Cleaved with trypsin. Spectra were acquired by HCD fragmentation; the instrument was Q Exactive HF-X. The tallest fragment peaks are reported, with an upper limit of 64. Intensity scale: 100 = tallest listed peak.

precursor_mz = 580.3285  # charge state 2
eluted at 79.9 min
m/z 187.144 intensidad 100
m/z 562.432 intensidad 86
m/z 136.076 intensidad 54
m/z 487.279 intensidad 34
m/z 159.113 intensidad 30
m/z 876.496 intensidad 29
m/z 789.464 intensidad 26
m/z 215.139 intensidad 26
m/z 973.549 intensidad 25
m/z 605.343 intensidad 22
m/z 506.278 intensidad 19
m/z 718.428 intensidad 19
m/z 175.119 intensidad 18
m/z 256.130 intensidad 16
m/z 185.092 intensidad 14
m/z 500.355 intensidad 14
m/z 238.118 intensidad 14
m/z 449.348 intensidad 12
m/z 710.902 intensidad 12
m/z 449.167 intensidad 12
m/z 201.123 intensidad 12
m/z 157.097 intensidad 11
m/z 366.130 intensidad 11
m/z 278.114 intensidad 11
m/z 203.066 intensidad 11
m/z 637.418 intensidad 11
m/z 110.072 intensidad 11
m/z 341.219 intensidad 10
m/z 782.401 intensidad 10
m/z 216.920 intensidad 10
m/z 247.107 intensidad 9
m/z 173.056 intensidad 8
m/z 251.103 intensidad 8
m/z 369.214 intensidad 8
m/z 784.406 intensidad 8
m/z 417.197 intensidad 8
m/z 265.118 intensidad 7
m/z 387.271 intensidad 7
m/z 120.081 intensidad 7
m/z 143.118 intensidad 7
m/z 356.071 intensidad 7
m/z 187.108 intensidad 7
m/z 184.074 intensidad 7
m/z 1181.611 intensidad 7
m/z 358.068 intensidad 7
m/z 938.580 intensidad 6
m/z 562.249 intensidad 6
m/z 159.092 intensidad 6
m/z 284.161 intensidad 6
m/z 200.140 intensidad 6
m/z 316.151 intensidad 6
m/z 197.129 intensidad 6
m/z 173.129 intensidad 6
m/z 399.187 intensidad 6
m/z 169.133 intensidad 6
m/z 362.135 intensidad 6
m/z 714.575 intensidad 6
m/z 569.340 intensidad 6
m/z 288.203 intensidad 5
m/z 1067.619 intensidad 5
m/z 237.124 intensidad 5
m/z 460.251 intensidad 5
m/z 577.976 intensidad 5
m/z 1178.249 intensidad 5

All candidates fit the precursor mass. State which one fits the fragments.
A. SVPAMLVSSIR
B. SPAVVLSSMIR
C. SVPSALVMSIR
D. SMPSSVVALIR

Answer: C
Matches (b and y ions) = 7 for A, 5 for B, 11 for C and 2 for D.

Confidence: near certain
Interpreted peaks: 159.113 a2+, 175.119 y1+, 187.108 b2+, 238.118 PSA-H2O internal, 256.130 PSA internal, 284.161 b3+, 288.203 y2+, 369.214 PSAL internal, 487.279 y9++, 506.278 y4+, 605.343 y5+, 718.428 y6+, 789.464 y7+, 876.496 y8+, 973.549 y9+